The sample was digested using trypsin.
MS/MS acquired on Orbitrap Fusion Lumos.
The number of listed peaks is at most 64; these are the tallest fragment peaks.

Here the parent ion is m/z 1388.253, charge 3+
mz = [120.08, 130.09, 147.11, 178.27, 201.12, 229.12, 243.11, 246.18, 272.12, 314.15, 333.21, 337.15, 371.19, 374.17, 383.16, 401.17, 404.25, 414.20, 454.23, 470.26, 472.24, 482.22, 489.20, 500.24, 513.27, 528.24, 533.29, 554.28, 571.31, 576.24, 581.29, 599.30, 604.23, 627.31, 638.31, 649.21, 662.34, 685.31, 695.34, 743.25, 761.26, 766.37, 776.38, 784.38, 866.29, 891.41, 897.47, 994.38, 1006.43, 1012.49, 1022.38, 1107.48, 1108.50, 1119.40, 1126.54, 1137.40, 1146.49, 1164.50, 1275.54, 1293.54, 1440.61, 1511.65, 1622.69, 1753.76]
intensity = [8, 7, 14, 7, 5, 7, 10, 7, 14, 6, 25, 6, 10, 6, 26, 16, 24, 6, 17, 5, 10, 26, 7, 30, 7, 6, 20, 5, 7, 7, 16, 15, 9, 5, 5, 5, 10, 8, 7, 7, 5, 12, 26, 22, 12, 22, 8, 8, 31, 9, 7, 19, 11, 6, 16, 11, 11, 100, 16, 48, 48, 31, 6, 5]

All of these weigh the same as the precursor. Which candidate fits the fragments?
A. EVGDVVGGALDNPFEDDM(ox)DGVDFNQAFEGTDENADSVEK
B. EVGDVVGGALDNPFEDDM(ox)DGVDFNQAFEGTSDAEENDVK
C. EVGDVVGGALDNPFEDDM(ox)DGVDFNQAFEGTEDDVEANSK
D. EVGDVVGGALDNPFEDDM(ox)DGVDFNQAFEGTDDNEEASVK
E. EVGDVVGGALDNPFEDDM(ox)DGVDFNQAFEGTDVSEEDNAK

D, i.e. EVGDVVGGALDNPFEDDM(ox)DGVDFNQAFEGTDDNEEASVK. Matched b and y ions by option: 17 for A, 17 for B, 16 for C, 23 for D and 17 for E.

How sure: very high
Annotation:
m/z 120.08: Imm-F
m/z 130.09: y1-17
m/z 147.11: y1
m/z 201.12: a2
m/z 229.12: b2
m/z 243.11: int NQ
m/z 246.18: y2
m/z 272.12: int VGD
m/z 314.15: int NQA
m/z 333.21: y3
m/z 371.19: int VGDV
m/z 374.17: int PFE
m/z 383.16: b4-18
m/z 401.17: b4
m/z 404.25: y4
m/z 414.20: int ALDN
m/z 472.24: a5
m/z 482.22: b5-18
m/z 489.20: int PFED
m/z 500.24: b5
m/z 533.29: y5
m/z 571.31: a6
m/z 581.29: b6-18
m/z 599.30: b6
m/z 604.23: int PFEDD
m/z 638.31: b7-18
m/z 662.34: y6
m/z 695.34: b8-18
m/z 766.37: b9-18
m/z 776.38: y7
m/z 784.38: b9
m/z 891.41: y8
m/z 897.47: b10
m/z 1006.43: y9
m/z 1012.49: b11
m/z 1107.48: y10
m/z 1126.54: b12
m/z 1146.49: y11-18
m/z 1164.50: y11
m/z 1275.54: y12-18
m/z 1293.54: y12
m/z 1440.61: y13
m/z 1511.65: y14
m/z 1622.69: y15-17
m/z 1753.76: y16